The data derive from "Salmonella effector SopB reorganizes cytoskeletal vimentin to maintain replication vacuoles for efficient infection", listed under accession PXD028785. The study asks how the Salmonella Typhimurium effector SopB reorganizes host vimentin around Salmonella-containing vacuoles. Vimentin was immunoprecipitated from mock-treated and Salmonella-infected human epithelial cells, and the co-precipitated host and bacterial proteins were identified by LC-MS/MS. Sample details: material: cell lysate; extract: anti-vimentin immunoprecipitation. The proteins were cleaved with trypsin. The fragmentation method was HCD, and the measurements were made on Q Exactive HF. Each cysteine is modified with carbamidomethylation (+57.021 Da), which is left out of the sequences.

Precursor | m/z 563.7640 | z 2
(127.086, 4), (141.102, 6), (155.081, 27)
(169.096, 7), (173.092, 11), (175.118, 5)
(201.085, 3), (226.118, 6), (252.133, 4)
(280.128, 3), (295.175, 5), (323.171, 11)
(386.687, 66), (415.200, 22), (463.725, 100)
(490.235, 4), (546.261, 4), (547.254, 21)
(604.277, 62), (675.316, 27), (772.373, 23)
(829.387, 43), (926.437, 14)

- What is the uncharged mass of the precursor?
  Result 1125.513 Da; calc: (m/z − 1.00728) × 2.

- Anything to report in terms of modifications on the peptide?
  No modifications to list.

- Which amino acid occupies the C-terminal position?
  R (arginine).

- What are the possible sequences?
  EAPGPAGGGGGGSR
Conf.: secure, 99%
Not ruled out: n/a

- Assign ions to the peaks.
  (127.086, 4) int PG-CO, (141.102, 6) int AP-CO, (155.081, 27) int PG
(169.096, 7) int AP, (173.092, 11) a2, (175.118, 5) y1
(201.085, 3) b2, (226.118, 6) int APG, (252.133, 4) int PGP
(280.128, 3) b3-H2O, (295.175, 5) n/a, (323.171, 11) int APGP
(386.687, 66) y10 2+, (415.200, 22) y11 2+, (463.725, 100) y12 2+
(490.235, 4) y6, (546.261, 4) n/a, (547.254, 21) y7
(604.277, 62) y8, (675.316, 27) y9, (772.373, 23) y10
(829.387, 43) y11, (926.437, 14) y12

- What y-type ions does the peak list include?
  y1, y6, y7, y8, y9, y10, y11 and y12.